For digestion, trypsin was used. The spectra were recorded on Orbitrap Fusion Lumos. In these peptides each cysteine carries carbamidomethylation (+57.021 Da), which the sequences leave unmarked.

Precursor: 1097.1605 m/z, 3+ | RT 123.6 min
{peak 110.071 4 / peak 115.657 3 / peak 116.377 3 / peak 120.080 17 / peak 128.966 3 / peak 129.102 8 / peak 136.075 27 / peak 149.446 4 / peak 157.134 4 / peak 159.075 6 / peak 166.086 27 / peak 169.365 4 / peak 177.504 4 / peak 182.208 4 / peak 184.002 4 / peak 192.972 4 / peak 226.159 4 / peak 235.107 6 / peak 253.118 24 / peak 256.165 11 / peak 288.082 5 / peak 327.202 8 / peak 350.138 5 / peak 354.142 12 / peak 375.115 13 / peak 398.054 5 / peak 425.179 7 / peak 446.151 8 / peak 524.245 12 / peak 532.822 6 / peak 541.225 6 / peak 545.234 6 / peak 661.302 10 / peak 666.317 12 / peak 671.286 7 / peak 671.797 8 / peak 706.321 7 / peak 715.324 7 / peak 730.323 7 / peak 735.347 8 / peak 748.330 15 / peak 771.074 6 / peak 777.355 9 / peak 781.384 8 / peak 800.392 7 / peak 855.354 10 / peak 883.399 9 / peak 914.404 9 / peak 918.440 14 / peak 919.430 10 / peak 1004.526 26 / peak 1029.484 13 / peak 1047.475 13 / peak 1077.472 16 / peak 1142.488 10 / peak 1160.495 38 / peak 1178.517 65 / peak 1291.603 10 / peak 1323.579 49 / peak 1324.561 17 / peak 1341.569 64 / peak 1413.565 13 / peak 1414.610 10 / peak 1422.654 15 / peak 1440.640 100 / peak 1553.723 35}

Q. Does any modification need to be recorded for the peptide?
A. None.

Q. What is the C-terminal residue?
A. The residue is phenylalanine (F).

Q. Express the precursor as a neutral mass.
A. Neutral mass = 3 × (m/z − 1.00728) = 3288.460 Da.

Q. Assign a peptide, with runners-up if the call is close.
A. EGYNVVDHYTYVLASDGDLMEGISHEAASF [99%]

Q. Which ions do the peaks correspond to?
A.
110.071	imm. H
120.080	imm. F
136.075	imm. Y
159.075	a2
166.086	y1
235.107	y2-H2O
253.118	y2
288.082	DGD internal
350.138	b3
354.142	SHE internal
375.115	SDGD internal
425.179	SHEA internal
524.245	y5
545.234	b5-H2O
661.302	y6
671.286	b11^2
730.323	y7-H2O
748.330	y7
777.355	b7
914.404	b8
918.440	y9
1047.475	y10
1077.472	b9
1160.495	b10-H2O
1178.517	b10
1291.603	y12
1323.579	b11-H2O
1324.561	b11-NH3
1341.569	b11
1422.654	b12-H2O
1440.640	b12
1553.723	b13

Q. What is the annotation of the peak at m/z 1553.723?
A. m/z 1553.723 corresponds to b13, i.e. the first 13 residues (EGYNVVDHYTYVL), charge 1+.

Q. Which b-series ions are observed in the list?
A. b3, b7, b8, b9, b10, b11, b12 and b13.